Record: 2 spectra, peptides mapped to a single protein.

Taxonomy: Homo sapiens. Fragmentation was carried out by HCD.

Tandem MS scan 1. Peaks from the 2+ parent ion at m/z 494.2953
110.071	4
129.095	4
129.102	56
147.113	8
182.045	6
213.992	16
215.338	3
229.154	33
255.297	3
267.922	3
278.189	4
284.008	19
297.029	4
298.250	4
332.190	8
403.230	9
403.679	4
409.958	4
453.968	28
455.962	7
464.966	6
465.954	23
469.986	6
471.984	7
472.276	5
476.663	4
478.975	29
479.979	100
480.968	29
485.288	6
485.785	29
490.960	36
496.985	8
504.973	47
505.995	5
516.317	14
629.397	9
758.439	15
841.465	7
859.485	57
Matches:
- KTELLAGQK - 99%
Identified fragments:
129.102,y1-H2O
147.113,y1
332.190,y3
403.230,y4
472.276,b4
485.288,precursor-H2O(2+)
485.785,precursor-NH3(2+)
516.317,y5
629.397,y6
758.439,y7
841.465,b8
859.485,y8

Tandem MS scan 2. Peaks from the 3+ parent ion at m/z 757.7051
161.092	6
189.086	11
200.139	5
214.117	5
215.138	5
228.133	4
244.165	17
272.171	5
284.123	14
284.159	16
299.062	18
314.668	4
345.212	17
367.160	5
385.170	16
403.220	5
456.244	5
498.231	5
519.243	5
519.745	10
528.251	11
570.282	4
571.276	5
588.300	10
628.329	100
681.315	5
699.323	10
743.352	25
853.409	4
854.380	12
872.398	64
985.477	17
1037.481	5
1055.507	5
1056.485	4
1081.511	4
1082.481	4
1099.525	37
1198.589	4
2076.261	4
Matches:
- TSLTANPDATTVNIEDPGETPK - 99%
Identified fragments:
161.092,a2
189.086,b2
200.139,int NI-CO
214.117,int VN
215.138,int LT
228.133,int NI
244.165,y2
284.123,int PDA
284.159,b3-H2O
314.668,y6(2+)
345.212,y3
385.170,int PDAT
403.220,b4
456.244,b5-H2O
570.282,b6-H2O
571.276,b6-NH3
588.300,b6
628.329,y6
743.352,y7
853.409,b9-H2O
854.380,b9-NH3
872.398,y8
985.477,y9
1055.507,b11-H2O
1056.485,b11-NH3
1081.511,y10-H2O
1099.525,y10
1198.589,y11

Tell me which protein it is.
Protein YIPF1 (YIPF1, Q9Y548).

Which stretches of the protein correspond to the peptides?
TSLTANPDATTVNIEDPGETPK (17-38), KTELLAGQK (63-71).

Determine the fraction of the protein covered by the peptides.
10% (31 of 306 residues).